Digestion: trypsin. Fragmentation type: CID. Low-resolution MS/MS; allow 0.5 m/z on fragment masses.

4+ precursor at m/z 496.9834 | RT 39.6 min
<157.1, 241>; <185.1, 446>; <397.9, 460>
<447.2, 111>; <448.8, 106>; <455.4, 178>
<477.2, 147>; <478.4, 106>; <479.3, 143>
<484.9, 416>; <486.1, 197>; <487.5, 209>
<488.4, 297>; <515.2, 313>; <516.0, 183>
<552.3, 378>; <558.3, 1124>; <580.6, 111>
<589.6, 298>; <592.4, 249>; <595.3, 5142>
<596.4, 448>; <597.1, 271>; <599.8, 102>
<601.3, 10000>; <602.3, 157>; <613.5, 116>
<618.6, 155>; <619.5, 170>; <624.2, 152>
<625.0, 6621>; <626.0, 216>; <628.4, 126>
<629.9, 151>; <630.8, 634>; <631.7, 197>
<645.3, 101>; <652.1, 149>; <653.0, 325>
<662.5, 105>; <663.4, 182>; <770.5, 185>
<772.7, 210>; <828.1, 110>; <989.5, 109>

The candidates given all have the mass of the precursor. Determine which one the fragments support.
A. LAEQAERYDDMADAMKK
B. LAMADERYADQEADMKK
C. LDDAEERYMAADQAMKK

A
Matched b and y ion counts: 14 for A, 7 for B and 3 for C.

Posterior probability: 99%
Peak assignments: y5 (592.4), y7++ (397.9), y13++ (772.7), y14+++ (558.3), y15+++ (601.3), y16+++ (625.0), b2 (185.1), y15-H2O+++ (595.3), b11-H2O++ (653.0), a2 (157.1)